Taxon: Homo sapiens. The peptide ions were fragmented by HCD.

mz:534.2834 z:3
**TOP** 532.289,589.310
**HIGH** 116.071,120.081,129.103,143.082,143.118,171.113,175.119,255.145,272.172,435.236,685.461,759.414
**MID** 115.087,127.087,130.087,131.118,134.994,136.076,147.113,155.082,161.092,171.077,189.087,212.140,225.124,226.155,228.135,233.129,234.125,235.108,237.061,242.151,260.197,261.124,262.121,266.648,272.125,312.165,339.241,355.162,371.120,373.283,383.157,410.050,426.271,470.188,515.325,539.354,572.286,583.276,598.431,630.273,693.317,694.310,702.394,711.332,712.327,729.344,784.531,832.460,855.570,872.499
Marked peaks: {"175.119": "y1 +R", "272.172": "y2 +P", "435.236": "y3 +Y", "532.289": "y4 +P", "266.648": "y4++", "589.310": "y5 +G", "702.394": "y6 +L", "759.414": "y7 +G", "872.499": "y8 +L", "242.151": "b2 +LQ", "630.273": "b6", "729.344": "b7 +V", "255.145": "y2-NH3", "572.286": "y5-NH3", "225.124": "b2-NH3", "711.332": "b7-H2O", "127.087": "internal GP-CO", "143.118": "internal LG-CO", "155.082": "internal GP", "171.113": "internal LG", "228.135": "internal GLG", "233.129": "internal PY-CO", "261.124": "internal PY", "272.125": "internal N(+0.98)GV", "136.076": "imm Y"}
Interpretation: LQSEN(+0.98)GVLGLGPYPR (prob. 0.99)
Molecular formula: C71H113N19O23
Monoisotopic mass: 1599.8257 Da
Precursor mass error: +1.7 ppm
Intensity explained: 57%
Bond coverage: 10 of 14
Protein's organism: Homo sapiens